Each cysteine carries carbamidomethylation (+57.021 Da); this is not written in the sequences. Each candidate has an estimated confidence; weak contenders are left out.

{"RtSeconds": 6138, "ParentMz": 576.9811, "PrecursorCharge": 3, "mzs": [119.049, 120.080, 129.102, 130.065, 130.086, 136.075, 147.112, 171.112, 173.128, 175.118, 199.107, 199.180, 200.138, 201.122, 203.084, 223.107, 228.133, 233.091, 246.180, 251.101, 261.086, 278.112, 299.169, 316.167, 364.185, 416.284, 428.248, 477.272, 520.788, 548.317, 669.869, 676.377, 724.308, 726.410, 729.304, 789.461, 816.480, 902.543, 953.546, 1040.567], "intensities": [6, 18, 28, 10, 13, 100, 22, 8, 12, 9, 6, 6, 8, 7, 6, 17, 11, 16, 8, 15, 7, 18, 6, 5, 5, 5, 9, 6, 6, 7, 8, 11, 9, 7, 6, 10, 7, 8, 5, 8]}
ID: YNLNALSHDTAIGLVK (secure, 99%)
Chemical formula: C77H125N21O24
Precursor error: +0.5 ppm
Explained intensity: 62%
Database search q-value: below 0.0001
Species: Sparus aurata
Residues the ladder does not order: Y1-N2, N4-L6, D9-I12, G13-L14
What each peak is: {"147.112": "y1 +K", "246.180": "y2 +V", "416.284": "y4 +GL", "816.480": "y8", "477.272": "y9(2+) +H", "1040.567": "y10 +S", "520.788": "y10(2+)", "669.869": "y13(2+) +NAL", "726.410": "y14(2+) +L", "278.112": "b2 +YN", "129.102": "y1-H2O", "130.086": "y1-NH3", "261.086": "b2-NH3", "171.112": "internal-IG", "173.128": "internal-LS-CO", "200.138": "internal-NL-CO", "201.122": "internal-LS", "228.133": "internal-NL", "299.169": "internal-LNA", "136.075": "imm Y"}

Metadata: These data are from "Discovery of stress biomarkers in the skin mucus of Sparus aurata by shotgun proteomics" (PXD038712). In terms of species, the sample is from Sparus aurata. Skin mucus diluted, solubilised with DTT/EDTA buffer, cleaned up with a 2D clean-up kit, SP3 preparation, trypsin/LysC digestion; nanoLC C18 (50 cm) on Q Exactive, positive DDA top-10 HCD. Sample conditions: material: skin mucus; treatment: hypoxia. Cleavage enzyme: trypsin. Instrument = Q Exactive.